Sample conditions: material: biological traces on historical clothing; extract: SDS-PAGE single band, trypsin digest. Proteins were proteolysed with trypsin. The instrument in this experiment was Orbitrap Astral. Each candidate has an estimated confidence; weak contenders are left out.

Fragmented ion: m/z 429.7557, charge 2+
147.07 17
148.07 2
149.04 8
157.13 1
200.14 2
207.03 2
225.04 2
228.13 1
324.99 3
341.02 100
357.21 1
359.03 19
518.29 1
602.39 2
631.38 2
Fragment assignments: 518.29 y4 | 631.38 y5 +L | 228.13 b2 +VQ | 200.14 a2
Best match: VQLTELR
Est. probability: 50%
Close rivals: another sequence or form - 50%